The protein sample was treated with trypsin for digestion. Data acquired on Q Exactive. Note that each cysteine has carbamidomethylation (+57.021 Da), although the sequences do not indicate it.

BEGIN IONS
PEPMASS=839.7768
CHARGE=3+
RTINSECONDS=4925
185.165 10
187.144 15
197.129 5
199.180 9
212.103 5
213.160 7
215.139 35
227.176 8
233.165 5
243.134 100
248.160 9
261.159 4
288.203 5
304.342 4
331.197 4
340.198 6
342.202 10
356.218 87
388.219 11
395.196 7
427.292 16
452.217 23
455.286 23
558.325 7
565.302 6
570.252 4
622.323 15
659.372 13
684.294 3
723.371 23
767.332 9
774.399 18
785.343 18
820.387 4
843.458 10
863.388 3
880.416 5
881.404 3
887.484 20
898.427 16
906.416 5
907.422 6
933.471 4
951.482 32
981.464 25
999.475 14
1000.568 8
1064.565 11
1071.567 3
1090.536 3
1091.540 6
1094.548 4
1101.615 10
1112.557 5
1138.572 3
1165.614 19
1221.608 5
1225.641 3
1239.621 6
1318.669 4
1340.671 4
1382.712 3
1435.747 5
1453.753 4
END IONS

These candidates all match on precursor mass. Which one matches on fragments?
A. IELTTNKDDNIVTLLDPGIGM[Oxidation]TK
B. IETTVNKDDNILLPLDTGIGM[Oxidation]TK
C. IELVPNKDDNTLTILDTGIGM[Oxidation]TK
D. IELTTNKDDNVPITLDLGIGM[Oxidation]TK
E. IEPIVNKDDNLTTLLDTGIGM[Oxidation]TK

IELVPNKDDNTLTILDTGIGM[Oxidation]TK, listed as C.

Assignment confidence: 0.99
Peaks accounted for: 243.134 b2; 356.218 b3; 215.139 a2; 951.482 y9; 452.217 y4; 723.371 y7; 455.286 b4; 887.484 y9-CH4SO; 1165.614 y11; 774.399 y8-CH4SO; 427.292 a4; 622.323 y6; 659.372 y7-CH4SO; 1064.565 y10; 388.219 y4-CH4SO; 185.165 int(LV-CO); 342.202 int(ELV); 1101.615 y11-CH4SO; 248.160 y2; 199.180 int(IL-CO); 227.176 int(IL); 1000.568 y10-CH4SO; 395.196 y3; 558.325 y6-CH4SO; 213.160 int(LV); 565.302 y5; 340.198 int(PNK); 1239.621 b11; 1435.747 b13-H2O; 1221.608 b11-H2O; 197.129 int(VP); 212.103 int(PN); 331.197 y3-CH4SO; 1453.753 b13; 933.471 y9-H2O; 820.387 y8-H2O; 570.252 int(PNKDD); 684.294 int(PNKDDN); 1138.572 b10